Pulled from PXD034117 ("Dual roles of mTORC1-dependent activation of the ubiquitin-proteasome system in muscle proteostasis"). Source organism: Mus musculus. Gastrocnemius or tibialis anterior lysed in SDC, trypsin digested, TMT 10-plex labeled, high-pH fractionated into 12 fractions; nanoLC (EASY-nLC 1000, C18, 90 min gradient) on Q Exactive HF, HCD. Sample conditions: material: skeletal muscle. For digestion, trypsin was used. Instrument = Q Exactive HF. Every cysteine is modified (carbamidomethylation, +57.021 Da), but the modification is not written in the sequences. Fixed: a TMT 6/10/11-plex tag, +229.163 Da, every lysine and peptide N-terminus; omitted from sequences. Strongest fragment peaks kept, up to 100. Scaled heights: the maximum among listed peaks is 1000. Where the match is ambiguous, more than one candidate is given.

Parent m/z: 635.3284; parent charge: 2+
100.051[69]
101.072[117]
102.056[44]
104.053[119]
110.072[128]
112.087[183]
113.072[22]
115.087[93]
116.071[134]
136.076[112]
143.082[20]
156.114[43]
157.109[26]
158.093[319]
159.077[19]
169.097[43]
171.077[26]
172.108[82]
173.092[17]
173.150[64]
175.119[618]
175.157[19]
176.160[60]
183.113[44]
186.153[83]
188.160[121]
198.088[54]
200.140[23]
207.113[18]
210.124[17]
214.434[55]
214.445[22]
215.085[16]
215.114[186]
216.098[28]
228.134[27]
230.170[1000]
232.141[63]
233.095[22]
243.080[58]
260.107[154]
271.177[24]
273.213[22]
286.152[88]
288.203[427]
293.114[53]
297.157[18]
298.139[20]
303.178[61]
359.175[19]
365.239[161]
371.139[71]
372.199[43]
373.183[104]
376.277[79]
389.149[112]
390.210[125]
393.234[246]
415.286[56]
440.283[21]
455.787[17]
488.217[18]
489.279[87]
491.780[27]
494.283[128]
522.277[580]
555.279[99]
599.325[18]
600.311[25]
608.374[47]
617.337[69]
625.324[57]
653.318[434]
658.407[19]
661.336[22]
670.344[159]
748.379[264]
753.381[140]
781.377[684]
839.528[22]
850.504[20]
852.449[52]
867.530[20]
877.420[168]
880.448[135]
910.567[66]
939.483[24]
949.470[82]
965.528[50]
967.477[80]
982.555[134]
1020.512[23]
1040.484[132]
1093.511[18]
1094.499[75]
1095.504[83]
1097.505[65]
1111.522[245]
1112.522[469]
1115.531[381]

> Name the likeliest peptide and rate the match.
* YEMQVSAGR, probability 99%

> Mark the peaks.
  175.119 y1
  232.141 y2
  303.178 y3
  390.210 y4
  489.279 y5
  617.337 y6
  748.379 y7
  877.420 y8
  393.234 b1
  522.277 b2
  653.318 b3
  781.377 b4
  880.448 b5
  967.477 b6
  157.109 y1-H2O
  158.093 y1-NH3
  215.114 y2-NH3
  286.152 y3-NH3
  372.199 y4-H2O
  373.183 y4-NH3
  599.325 y6-H2O
  600.311 y6-NH3
  949.470 b6-H2O
  1020.512 b7-H2O
  365.239 a1
  494.283 a2
  625.324 a3
  753.381 a4
  852.449 a5
  939.483 a6
  159.077 internal SA
  198.088 internal SAG-H2O
  200.140 internal QV-CO
  216.098 internal SAG
  228.134 internal QV
  260.107 internal MQ
  359.175 internal MQV
  371.139 internal EMQ-H2O
  389.149 internal EMQ
  488.217 internal EMQV
  101.072 immonium Q
  102.056 immonium E
  104.053 immonium M
  112.087 immonium R-NH3
  136.076 immonium Y
  230.170 tag ion

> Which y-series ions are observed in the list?
y1, y2, y3, y4, y5, y6, y7 and y8.

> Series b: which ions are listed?
b1, b2, b3, b4, b5 and b6.

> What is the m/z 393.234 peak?
The peak at m/z 393.234 is assigned to b1, which represents the first residue (Y), charge 1+.

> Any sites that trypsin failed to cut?
It has none.